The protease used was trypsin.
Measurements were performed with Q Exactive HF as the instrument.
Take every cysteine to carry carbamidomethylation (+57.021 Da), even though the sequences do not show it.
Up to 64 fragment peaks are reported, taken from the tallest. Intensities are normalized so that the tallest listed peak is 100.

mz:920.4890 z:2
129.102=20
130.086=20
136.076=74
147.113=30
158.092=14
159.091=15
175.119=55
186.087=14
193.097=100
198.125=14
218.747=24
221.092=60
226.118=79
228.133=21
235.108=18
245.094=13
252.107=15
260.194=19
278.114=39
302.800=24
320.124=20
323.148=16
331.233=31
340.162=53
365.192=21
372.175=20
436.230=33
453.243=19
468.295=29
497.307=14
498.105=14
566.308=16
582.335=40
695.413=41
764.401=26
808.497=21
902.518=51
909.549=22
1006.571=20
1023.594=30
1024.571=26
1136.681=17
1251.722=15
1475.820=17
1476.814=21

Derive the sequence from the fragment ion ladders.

The neutral mass of the precursor (m/z 920.4890, 2+) is 1838.963 Da.

We read the y series from the C-terminus, starting from water plus a proton (19.018):
y1 147.113: +128.095 = K
y2 260.194: +113.081 = L/I
y3 331.233: +71.039 = A
y4 468.295: +137.062 = H
y5 582.335: +114.040 = N
y6 695.413: +113.078 = L/I
y7 808.497: +113.084 = L/I
y8 909.549: +101.052 = T
y9 1023.594: +114.045 = N
y10 1136.681: +113.087 = L/I
y? 1475.820: +339.139 = a stretch of undetermined residues
The gap from the last y ion to the whole peptide (MH+) is 364.15, which corresponds to a stretch of undetermined residues

The b ions, taken from the N-terminus, build up from a proton (1.007):
b2 221.092: +220.085 = a mass that would fit G + Y
b3 278.114: +57.022 = G

The complement of y 1475.820 lies 87.04 from b 278.114: S

Result: {220.085}GS{339.139}LNTLLNHALK, incomplete where a mass is shown. L is written for L/I.

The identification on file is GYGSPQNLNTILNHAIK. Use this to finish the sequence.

Gap 220.085 -> GY (220.085)
Gap 339.139 -> PQN (339.154)
Total: 1838.964 Da calculated, 1838.963 Da from the precursor.

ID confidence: 0.99
What each peak is:
193.10 → a2
226.12 → int. PQ
136.08 → Y immonium
221.09 → b2
340.16 → int. PQN
695.41 → y6
582.34 → y5
278.11 → b3
436.23 → int. LNHA
331.23 → y3
1023.59 → y9
147.11 → y1
468.30 → y4
909.55 → y8
808.50 → y7
365.19 → int. LNH
1476.81 → y13+i
228.13 → int. NL
129.10 → y1-H2O
130.09 → y1-NH3
1006.57 → y9-NH3
260.19 → y2
453.24 → int. PQNL
1136.68 → y10
1475.82 → y13
323.15 → int. NHA
252.11 → int. NH
198.13 → int. PQ-CO